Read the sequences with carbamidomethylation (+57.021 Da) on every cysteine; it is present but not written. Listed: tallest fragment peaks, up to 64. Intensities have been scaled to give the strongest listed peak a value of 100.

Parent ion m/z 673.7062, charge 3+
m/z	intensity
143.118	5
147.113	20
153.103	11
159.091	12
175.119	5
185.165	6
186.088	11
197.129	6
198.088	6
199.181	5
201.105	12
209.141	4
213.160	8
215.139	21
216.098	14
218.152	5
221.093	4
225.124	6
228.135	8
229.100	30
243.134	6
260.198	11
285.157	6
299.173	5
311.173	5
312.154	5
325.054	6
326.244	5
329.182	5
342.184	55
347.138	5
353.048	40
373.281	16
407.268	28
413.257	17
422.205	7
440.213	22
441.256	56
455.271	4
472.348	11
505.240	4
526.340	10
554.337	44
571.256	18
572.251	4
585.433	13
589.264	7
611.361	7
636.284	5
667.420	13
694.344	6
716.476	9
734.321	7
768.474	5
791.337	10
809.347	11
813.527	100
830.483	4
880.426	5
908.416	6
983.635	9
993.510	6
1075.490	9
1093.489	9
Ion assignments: 147.113 y1 +K, 260.198 y2 +I, 373.281 y3 +I, 472.348 y4 +V, 585.433 y5 +L, 716.476 y6 +M, 813.527 y7 +P, 407.268 y7^2, 983.635 y9 +GI, 243.134 b2 +EL, 589.264 b5 +SQM, 809.347 b7 +YG, 908.416 b8 +V, 1093.489 b10 +QG, 225.124 b2-18, 312.154 b3-18, 440.213 b4-18, 571.256 b5-18, 734.321 b6-18, 791.337 b7-18, 1075.490 b10-18, 215.139 a2, 880.426 a8, 185.165 internal LV-28, 186.088 internal QG, 198.088 internal SQ-18, 201.105 internal PM-28, 213.160 internal LV, 216.098 internal SQ, 221.093 internal YG, 228.135 internal VQ, 229.100 internal PM, 285.157 internal GVQ, 299.173 internal QGI, 311.173 internal LSQ-18, 326.244 internal LVI, 329.182 internal LSQ, 342.184 internal IPM, 347.138 internal SQM, 441.256 internal PMLV, 455.271 internal IPML, 554.337 internal PMLVI, 667.420 internal PMLVII
Match: ELSQMYGVQGIPMLVIIK
Conf.: firm
Calculated mass: 2018.0944 Da
Intensity explained: 79%
Cleavages seen: 13 of 17
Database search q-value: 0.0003
Observed mass: 2018.097 Da
Order taken from the database: E1-L2, S3-M5, Y6-G7

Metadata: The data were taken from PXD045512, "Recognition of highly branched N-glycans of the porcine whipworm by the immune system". Organism: Trichuris suis. Proteins were digested with trypsin. The measurements were made on Q Exactive.